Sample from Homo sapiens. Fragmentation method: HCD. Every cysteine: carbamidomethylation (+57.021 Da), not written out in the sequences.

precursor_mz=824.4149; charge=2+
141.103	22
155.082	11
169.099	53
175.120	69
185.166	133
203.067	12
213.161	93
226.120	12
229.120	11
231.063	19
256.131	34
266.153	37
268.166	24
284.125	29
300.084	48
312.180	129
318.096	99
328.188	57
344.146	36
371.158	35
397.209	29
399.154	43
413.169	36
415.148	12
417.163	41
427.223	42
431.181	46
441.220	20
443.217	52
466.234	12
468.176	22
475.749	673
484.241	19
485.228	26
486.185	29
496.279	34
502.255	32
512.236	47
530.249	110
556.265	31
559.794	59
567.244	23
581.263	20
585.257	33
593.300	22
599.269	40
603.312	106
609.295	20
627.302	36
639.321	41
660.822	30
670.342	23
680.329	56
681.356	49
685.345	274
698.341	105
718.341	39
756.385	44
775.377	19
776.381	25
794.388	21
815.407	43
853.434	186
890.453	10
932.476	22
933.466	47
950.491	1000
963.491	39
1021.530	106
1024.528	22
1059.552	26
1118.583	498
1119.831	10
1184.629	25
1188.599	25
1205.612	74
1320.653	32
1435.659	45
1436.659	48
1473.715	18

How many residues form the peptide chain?
It contains 15 residues.

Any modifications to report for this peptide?
No, there is none to report.

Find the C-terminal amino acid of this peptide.
The residue is arginine (R).

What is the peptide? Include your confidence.
VLDDSPAPPAPFEHR
Probability correct: 0.99
Runners-up: -

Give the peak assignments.
175.120 -> y1, 312.180 -> y2, 441.220 -> y3, 685.345 -> y5, 756.385 -> y6, 853.434 -> y7, 427.223 -> y7 2+, 950.491 -> y8, 475.749 -> y8 2+, 1021.530 -> y9, 1118.583 -> y10, 559.794 -> y10 2+, 1205.612 -> y11, 603.312 -> y11 2+, 1320.653 -> y12, 660.822 -> y12 2+, 1435.659 -> y13, 718.341 -> y13 2+, 213.161 -> b2, 328.188 -> b3, 443.217 -> b4, 530.249 -> b5, 627.302 -> b6, 698.341 -> b7, 963.491 -> b10, 1473.715 -> b14, 932.476 -> y8-H2O, 933.466 -> y8-NH3, 1188.599 -> y11-NH3, 512.236 -> b5-H2O, 609.295 -> b6-H2O, 680.329 -> b7-H2O, 185.166 -> a2, 502.255 -> a5, 670.342 -> a7, 815.407 -> prec-H2O 2+, 141.103 -> internal PA-CO, 169.099 -> internal PA, 203.067 -> internal DS, 229.120 -> internal LD, 231.063 -> internal DD, 256.131 -> internal SPA, 266.153 -> internal PAP, 300.084 -> internal DDS-H2O, 318.096 -> internal DDS, 344.146 -> internal LDD, 371.158 -> internal DSPA, 415.148 -> internal DDSP, 431.181 -> internal LDDS, 639.321 -> internal PPAPFE, 1436.659 -> y13 iso1

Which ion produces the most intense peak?
What appears at m/z 950.491 is y8, namely the last 8 residues (PPAPFEHR), charge 1+.

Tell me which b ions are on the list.
b2, b3, b4, b5, b6, b7, b10 and b14.